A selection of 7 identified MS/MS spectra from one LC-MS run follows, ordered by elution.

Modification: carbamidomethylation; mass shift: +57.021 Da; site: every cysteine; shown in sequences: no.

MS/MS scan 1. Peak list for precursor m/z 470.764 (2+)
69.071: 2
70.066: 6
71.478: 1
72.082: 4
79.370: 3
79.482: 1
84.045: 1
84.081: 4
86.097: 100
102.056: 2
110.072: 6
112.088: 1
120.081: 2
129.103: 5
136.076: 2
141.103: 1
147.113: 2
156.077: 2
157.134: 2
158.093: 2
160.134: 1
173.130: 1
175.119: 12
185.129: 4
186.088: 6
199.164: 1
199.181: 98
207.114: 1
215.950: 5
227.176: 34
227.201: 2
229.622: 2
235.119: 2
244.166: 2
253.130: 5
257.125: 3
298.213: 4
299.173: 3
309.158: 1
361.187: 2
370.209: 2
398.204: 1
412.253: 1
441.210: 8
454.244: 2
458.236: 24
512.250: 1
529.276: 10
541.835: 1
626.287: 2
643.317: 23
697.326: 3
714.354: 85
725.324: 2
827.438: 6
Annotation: {"y1+ +R": 175.119, "y3+ +GE": 361.187, "y4+ +P": 458.236, "y4++": 229.622, "y5+ +A": 529.276, "y6+ +N": 643.317, "y7+ +A": 714.354, "y8+ +I": 827.438, "b2+ +II": 227.176, "b3+ +A": 298.213, "b4+ +N": 412.253, "y1-NH3+": 158.093, "y4-NH3+": 441.210, "y5-NH3+": 512.250, "y6-NH3+": 626.287, "y7-NH3+": 697.326, "a2+": 199.181, "internal IA-CO": 157.134, "internal IA": 185.129, "internal AN": 186.088, "internal ANA": 257.125, "internal IAN": 299.173, "internal IANA": 370.209, "immonium P": 70.066, "immonium E-H2O": 84.045, "immonium L/I": 86.097, "immonium E": 102.056, "immonium R-NH3": 112.088}
Candidate: IIANAPGER
Est. probability: 90%
Competing matches: LLANAPADR (10%)
Theoretical neutral mass: 939.5138 Da
Taxon: Ectocarpus siliculosus
Order not shown by the fragments: G7-E8

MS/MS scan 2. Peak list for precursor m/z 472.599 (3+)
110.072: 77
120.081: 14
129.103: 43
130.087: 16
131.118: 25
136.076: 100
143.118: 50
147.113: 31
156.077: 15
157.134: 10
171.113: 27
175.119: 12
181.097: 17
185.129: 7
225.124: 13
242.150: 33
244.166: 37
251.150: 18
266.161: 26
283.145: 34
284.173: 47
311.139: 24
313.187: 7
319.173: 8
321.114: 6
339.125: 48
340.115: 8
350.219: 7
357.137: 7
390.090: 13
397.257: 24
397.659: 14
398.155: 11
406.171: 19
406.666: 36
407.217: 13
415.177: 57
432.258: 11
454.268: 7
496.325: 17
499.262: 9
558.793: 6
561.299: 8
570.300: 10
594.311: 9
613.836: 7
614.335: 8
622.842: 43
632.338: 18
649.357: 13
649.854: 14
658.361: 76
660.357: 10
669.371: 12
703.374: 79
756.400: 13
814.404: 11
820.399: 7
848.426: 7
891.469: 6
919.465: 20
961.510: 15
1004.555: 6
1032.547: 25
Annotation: {"y1+ +K": 147.113, "y2+ +H": 284.173, "y3+ +L": 397.257, "y4+ +V": 496.325, "y10++": 622.842, "y11++ +A": 658.361, "b2+ +VA": 171.113, "b6+": 669.371, "b7+ +S": 756.400, "b8+ +Y": 919.465, "y1-H2O+": 129.103, "y1-NH3+": 130.087, "y2-H2O+": 266.161, "y10-H2O++": 613.836, "y11-H2O++": 649.357, "y11-NH3++": 649.854, "a2+": 143.118, "a8+": 891.469, "internal AL-CO": 157.134, "internal AL": 185.129, "internal LH": 251.150, "internal VLH": 350.219, "internal LRND": 499.262, "immonium H": 110.072, "immonium Y": 136.076, "y10-H2O++ iso1": 614.335}
Candidate: VALRNDSYVLHK selected as M+1
Est. probability: 99%
Theoretical neutral mass: 1413.7728 Da
Taxon: Ectocarpus siliculosus
Order not shown by the fragments: L3-D6

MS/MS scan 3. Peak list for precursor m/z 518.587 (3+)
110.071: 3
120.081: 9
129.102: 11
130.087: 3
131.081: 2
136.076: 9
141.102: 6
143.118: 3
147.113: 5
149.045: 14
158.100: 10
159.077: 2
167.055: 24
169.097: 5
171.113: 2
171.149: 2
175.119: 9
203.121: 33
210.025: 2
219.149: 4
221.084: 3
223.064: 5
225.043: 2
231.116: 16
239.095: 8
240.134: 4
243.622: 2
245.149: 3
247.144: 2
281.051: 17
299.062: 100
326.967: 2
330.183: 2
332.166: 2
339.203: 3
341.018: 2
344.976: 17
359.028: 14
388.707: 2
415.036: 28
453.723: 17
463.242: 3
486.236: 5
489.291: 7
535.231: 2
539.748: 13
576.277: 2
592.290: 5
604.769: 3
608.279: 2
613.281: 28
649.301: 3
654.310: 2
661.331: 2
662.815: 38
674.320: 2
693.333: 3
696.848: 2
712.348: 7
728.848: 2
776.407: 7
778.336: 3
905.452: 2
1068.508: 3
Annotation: {"y1+ +K": 147.113, "y3+ +CR": 463.242, "y4+ +E": 592.290, "y5++ +A": 332.166, "y6+ +L": 776.407, "y6++": 388.707, "y7+ +E": 905.452, "y8+ +Y": 1068.508, "y9++ +M(ox)": 608.279, "y11++ +AV": 693.333, "y12++ +A": 728.848, "b2+ +PA": 169.097, "b3+ +A": 240.134, "b4+ +V": 339.203, "b5+ +M(ox)": 486.236, "b6+ +Y": 649.301, "b7+ +E": 778.336, "y1-H2O+": 129.102, "y1-NH3+": 130.087, "y9-CH4SO++": 576.277, "y11-CH4SO++": 661.331, "y12-CH4SO++": 696.848, "a2+": 141.102, "immonium Y": 136.076}
Candidate: PAAVM(ox)YELAECRK
Est. probability: 90%
Theoretical neutral mass: 1552.7378 Da
Taxon: Ectocarpus siliculosus
Order not shown by the fragments: C11-R12

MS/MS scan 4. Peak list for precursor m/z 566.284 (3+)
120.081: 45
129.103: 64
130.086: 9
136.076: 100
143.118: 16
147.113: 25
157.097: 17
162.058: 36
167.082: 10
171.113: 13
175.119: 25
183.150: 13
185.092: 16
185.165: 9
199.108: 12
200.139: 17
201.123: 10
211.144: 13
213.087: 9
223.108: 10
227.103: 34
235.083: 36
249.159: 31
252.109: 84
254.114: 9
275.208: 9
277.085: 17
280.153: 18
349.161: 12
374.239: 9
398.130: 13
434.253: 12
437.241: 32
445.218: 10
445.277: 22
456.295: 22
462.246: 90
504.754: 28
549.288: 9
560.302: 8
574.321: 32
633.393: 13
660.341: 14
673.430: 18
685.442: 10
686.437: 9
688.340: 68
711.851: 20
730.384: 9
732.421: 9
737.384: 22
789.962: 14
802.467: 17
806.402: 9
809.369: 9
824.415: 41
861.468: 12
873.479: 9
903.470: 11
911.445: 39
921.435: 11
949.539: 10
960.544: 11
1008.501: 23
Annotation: {"y1+ +K": 147.113, "y3+ +NL": 374.239, "y4+ +A": 445.277, "y5+ +E": 574.321, "y6+ +Y": 737.384, "y7+ +S": 824.415, "y8+ +S": 911.445, "y9+ +P": 1008.501, "y9++": 504.754, "b2+ +NH": 252.109, "b3+ +P": 349.161, "b4+ +L": 462.246, "b5++ +P": 280.153, "b6+ +E": 688.340, "y1-H2O+": 129.103, "y1-NH3+": 130.086, "y7-H2O+": 806.402, "b2-NH3+": 235.083, "b4-NH3+": 445.218, "a4+": 434.253, "internal PS-CO": 157.097, "internal PS-H2O": 167.082, "internal PL-CO": 183.150, "internal PS": 185.092, "internal PE-CO": 199.108, "internal PL": 211.144, "internal PE": 227.103, "internal PLPE": 437.241, "immonium Y": 136.076}
Candidate: NHPLPEPSSYEANLK selected as M+1
Est. probability: 99%
Theoretical neutral mass: 1694.8264 Da
Taxon: Ectocarpus siliculosus
Order not shown by the fragments: N1-H2, N13-L14

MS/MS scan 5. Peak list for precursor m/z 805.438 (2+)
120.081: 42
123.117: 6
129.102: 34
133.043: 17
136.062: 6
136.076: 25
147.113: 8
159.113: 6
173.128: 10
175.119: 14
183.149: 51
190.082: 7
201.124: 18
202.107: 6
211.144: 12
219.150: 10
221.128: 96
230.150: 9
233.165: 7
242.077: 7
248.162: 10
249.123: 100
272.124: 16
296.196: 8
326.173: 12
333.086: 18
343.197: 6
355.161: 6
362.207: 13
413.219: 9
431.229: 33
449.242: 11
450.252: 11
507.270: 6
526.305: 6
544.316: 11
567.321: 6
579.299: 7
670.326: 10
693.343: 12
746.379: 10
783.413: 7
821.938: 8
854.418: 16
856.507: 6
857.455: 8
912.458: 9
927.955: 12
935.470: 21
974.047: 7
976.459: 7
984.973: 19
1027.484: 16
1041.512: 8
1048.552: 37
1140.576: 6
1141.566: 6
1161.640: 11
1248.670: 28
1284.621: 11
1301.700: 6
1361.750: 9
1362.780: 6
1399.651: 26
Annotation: {"y2+ +KT": 248.162, "y4+ +TT": 450.252, "y5+ +E": 579.299, "y6+ +N": 693.343, "y8+ +EL": 935.470, "y9+ +I": 1048.552, "y10+ +I": 1161.640, "y11+ +S": 1248.670, "y12+ +I": 1361.750, "b2+ +TF": 249.123, "b3+ +I": 362.207, "b4+ +S": 449.242, "y2-H2O+": 230.150, "b4-H2O+": 431.229, "b5-H2O+": 544.316, "a2+": 221.128, "internal IS-CO": 173.128, "internal IS": 201.124, "immonium F": 120.081}
Candidate: TFISIIELNETTKT
Est. probability: 99%
Theoretical neutral mass: 1608.8611 Da
Taxon: Ectocarpus siliculosus
Order not shown by the fragments: T1-F2, E7-L8, K13-T14

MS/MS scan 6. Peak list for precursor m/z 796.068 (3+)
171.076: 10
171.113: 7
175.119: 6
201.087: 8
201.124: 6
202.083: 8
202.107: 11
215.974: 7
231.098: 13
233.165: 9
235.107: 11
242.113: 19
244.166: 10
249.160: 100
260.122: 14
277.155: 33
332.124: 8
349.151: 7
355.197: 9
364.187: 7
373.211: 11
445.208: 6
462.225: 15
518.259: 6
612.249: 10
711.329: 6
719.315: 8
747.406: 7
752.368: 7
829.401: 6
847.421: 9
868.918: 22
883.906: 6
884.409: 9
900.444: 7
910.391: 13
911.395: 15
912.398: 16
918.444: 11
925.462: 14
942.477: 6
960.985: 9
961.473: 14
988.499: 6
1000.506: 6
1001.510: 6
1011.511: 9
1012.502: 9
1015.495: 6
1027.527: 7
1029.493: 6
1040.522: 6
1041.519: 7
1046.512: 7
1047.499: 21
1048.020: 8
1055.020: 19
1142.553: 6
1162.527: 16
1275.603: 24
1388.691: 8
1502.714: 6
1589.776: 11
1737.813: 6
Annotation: {"y4+": 462.225, "y6+ +EQ": 719.315, "y7+ +K": 847.421, "y8+ +A": 918.444, "y9+ +E": 1047.499, "y10+ +D": 1162.527, "y11+ +L": 1275.603, "y12+ +I": 1388.691, "y13+ +N": 1502.714, "y14+ +S": 1589.776, "y15++ +F": 868.918, "y16++ +L": 925.462, "y17++ +A": 960.985, "y18++ +T": 1011.511, "y19++ +S": 1055.020, "b2+ +YL": 277.155, "b3+ +S": 364.187, "y7-H2O+": 829.401, "y8-H2O+": 900.444, "y9-H2O+": 1029.493, "y19-NH3++": 1046.512, "b5-H2O+": 518.259, "a2+": 249.160, "internal EA": 201.087, "internal LS": 201.124, "internal SN": 202.083, "internal FS": 235.107, "internal STA-H2O": 242.113, "internal STA": 260.122, "internal FSN": 349.151, "internal LSTA": 373.211}
Candidate: YLSTALFSNILDEAKEQKAED selected as M+1
Est. probability: 99%
Theoretical neutral mass: 2384.1747 Da
Taxon: Ectocarpus siliculosus
Order not shown by the fragments: Y1-L2, E16-Q17, K18-D21

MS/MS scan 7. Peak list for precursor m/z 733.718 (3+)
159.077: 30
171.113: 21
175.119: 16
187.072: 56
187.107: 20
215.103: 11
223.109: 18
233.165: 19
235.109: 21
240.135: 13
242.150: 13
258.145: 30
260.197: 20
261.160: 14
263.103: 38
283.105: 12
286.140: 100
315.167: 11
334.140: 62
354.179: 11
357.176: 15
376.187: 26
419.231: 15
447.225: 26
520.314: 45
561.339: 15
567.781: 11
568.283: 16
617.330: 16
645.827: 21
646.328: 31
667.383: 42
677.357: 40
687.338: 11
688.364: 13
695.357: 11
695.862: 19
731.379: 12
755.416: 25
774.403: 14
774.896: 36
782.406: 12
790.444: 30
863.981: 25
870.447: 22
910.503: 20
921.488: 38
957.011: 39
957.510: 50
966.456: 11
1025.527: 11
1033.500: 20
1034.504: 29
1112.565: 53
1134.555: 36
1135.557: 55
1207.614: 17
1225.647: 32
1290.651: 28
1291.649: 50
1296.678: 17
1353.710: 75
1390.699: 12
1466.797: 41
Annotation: {"y2+ +LK": 260.197, "y4+ +PY": 520.314, "y5+ +F": 667.383, "y6+ +D": 782.406, "y7+ +K": 910.503, "y8+ +D": 1025.527, "y9+ +S": 1112.565, "y10+ +I": 1225.647, "y11+ +A": 1296.678, "y12+ +G": 1353.710, "y12++": 677.357, "y13+ +L": 1466.797, "y14++ +I": 790.444, "y15++ +F": 863.981, "y16++ +D": 921.488, "y17++ +A": 957.011, "b2+ +AD": 187.072, "b3+ +V": 286.140, "b4+ +A": 357.176, "a2+": 159.077, "a3+": 258.145, "internal VA": 171.113, "internal DV-CO": 187.107, "internal DV": 215.103, "internal FI-CO": 233.165, "internal DF-CO": 235.109, "internal LGA": 242.150, "internal FI": 261.160, "internal DF": 263.103, "internal ADF": 334.140, "internal DFI": 376.187, "internal ADFI": 447.225, "y17++ iso1": 957.510}
Candidate: ADVADFILGAISDKDFPYLK selected as M+1
Est. probability: 99%
Theoretical neutral mass: 2197.1307 Da
Taxon: Ectocarpus siliculosus
Order not shown by the fragments: A1-D2, P17-Y18, L19-K20

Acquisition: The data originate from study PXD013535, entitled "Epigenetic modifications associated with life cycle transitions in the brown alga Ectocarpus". Taxonomy: Ectocarpus siliculosus. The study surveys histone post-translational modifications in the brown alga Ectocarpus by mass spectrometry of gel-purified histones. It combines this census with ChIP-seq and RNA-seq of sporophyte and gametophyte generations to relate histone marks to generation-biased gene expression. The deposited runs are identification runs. Conditions of this sample: strain: Ec32; material: histones from isolated nuclei; extract: acid-extracted histones, SDS-PAGE gel band, protease digest. Enzyme: trypsin. The instrument was Q Exactive HF-X, and the fragmentation method was HCD.